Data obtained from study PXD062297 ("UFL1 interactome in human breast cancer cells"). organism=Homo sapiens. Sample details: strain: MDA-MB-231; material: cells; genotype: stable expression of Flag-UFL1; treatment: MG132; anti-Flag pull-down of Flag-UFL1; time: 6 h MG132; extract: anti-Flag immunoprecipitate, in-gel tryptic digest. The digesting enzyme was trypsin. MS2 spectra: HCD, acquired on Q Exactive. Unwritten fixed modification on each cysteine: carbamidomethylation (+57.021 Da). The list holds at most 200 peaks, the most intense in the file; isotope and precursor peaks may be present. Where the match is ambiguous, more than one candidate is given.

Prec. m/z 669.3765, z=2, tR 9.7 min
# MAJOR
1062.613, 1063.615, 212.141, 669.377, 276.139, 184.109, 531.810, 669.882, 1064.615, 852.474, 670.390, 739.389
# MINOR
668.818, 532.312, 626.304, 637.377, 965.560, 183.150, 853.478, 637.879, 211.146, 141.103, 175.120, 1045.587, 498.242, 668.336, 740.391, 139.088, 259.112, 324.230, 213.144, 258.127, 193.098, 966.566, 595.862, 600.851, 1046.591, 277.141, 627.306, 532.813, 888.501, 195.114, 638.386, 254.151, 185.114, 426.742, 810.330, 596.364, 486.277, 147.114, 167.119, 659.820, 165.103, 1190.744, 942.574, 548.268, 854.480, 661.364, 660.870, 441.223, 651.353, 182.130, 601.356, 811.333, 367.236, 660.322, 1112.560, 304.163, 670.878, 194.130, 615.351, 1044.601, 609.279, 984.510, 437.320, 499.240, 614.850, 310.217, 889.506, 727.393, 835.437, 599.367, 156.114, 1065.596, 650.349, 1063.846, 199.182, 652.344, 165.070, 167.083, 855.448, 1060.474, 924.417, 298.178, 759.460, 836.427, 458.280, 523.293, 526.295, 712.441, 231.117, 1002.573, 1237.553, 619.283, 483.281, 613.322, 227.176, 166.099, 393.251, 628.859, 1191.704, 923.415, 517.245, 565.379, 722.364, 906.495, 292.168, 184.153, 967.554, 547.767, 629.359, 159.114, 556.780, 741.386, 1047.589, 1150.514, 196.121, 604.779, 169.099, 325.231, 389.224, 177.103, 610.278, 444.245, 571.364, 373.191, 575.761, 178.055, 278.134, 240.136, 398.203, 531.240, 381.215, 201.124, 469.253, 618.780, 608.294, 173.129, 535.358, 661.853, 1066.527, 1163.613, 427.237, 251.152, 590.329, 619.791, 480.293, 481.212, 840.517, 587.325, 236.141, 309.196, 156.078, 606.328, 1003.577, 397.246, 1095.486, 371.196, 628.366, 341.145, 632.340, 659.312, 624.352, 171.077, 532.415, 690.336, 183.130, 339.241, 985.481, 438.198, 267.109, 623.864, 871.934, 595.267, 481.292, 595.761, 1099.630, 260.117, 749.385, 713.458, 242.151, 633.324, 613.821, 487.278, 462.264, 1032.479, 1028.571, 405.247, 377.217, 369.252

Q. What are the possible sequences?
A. M[Oxidation]KPILLQGHER
Reliability: confident
Alternative assignments: none

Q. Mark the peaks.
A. y1 (175.120) | y2 (304.163) | y3 (441.223) | y4 (498.242) | y5 (626.304) | y6 (739.389) | y7 (852.474) | y7^2 (426.742) | y8 (965.560) | y8^2 (483.281) | y9 (1062.613) | y9^2 (531.810) | y10^2 (595.862) | b2 (276.139) | b3 (373.191) | b4 (486.277) | b5 (599.367) | b6 (712.441) | y5-H2O (608.294) | y5-NH3 (609.279) | y6-NH3 (722.364) | y9-H2O (1044.601) | y9-NH3 (1045.587) | y9-NH3^2 (523.293) | b2-CH4SO (212.141) | b2-H2O (258.127) | b2-NH3 (259.112) | b3-CH4SO (309.196) | b4-NH3 (469.253) | b10-CH4SO (1099.630) | a4 (458.280) | a5 (571.364) | prec-CH4SO^2 (637.377) | prec^2 (669.377) | internal-PI-CO (183.150) | internal-IL-CO (199.182) | internal-PI (211.146) | internal-IL (227.176) | internal-LQ (242.151) | internal-HE (267.109) | internal-PIL (324.230) | internal-KPI (339.241) | internal-PILLQ (565.379) | internal-PI-CO 13C (184.153) | b2-CH4SO 13C (213.144) | b2-NH3 13C (260.117) | b2 13C (277.141) | internal-PIL 13C (325.231) | b4 13C (487.278) | y9^2 13C (532.312) | y9^2 13C2 (532.813) | y10^2 13C (596.364) | y5-NH3 13C (610.278) | y5 13C (627.306) | prec-CH4SO^2 13C (637.879) | prec-CH4SO^2 13C2 (638.386) | prec^2 13C (669.882) | prec^2 13C2 (670.390) | y6 13C (740.391) | y7 13C (853.478) | y7 13C2 (854.480) | y8 13C (966.566) | y9-NH3 13C (1046.591) | y9-NH3 13C2 (1047.589) | y9 13C (1063.615) | y9 13C2 (1064.615)

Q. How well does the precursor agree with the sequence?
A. Theoretical m/z 669.3715; mass error +7.4 ppm.

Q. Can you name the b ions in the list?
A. b2, b3, b4, b5 and b6.

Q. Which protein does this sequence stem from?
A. Eukaryotic translation initiation factor 3 subunit I (EIF3I, Q13347), residues 1 to 11.

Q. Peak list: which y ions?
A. y1, y2, y3, y4, y5, y6, y7, y8, y9 and y10.